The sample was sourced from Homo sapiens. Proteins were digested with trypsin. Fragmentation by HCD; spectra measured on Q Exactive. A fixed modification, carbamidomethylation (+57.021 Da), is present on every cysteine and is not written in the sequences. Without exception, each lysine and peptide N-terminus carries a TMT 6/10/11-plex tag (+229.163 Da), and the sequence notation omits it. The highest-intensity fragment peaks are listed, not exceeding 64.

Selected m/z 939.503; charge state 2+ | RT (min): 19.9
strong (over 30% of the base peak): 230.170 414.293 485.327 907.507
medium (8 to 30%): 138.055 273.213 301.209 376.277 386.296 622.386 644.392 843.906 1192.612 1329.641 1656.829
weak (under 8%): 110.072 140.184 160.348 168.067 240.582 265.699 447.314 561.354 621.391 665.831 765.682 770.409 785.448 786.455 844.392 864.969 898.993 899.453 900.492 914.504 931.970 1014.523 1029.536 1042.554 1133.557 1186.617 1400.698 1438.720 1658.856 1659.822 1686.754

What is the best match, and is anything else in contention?
AIAHYEQQM(+15.99)GQK (99%)

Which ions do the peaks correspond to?
* 907.507 = precursor-CH4SO 2+
* 230.170 = intact tag
* 414.293 = b(2)
* 485.327 = b(3)
* 301.209 = b(1)
* 622.386 = b(4)
* 644.392 = y(4)-CH4SO
* 273.213 = a(1)
* 376.277 = y(1)
* 386.296 = a(2)
* 1192.612 = y(8)-CH4SO
* 1042.554 = b(7)
* 561.354 = y(3)
* 110.072 = H immonium
* 914.504 = b(6)
* 785.448 = b(5)